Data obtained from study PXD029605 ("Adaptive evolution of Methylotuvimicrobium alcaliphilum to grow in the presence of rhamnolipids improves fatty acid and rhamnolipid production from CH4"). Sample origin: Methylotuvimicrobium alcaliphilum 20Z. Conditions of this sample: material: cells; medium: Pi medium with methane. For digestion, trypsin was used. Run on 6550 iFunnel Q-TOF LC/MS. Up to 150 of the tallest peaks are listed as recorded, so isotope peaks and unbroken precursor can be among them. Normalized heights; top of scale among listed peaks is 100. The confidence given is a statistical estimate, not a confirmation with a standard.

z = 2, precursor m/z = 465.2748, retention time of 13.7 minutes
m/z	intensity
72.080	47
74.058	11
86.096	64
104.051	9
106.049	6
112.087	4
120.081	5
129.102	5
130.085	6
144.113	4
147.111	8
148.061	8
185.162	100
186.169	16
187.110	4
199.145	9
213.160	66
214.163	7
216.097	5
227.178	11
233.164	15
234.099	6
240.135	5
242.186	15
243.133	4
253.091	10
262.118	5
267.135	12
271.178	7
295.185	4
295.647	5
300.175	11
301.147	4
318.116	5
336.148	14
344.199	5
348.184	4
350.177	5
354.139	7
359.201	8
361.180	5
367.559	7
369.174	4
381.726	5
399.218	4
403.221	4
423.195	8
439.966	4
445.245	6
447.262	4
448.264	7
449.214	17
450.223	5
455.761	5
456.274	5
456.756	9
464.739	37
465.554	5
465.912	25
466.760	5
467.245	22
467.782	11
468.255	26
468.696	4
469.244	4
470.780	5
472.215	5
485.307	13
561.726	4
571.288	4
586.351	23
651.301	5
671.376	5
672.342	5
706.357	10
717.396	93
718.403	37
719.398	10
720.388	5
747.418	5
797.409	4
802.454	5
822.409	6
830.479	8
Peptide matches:
  VIMTPAAVK (very high)
Theoretical neutral mass: 928.5416 Da
Error: -7.0 ppm
Intensity explained: 51%
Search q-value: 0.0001
From protein: Large ribosomal subunit protein uL4 (rplD, G4STL7)
Organism: Methylotuvimicrobium alcaliphilum
Stretches of unproven order: P5-V8
Assignments: 72.080 Imm-V; 86.096 Imm-L/I; 104.051 Imm-M; 129.102 y1-H2O; 130.085 y1-NH3; 147.111 y1; 185.162 a2; 213.160 b2; 214.163 b2 iso1; 240.135 int PAA; 344.199 b3; 359.201 y7 2+; 445.245 b4; 456.274 p-H2O 2+; 456.756 p-NH3 2+; 485.307 y5; 586.351 y6; 717.396 y7; 718.403 y7 iso1; 830.479 y8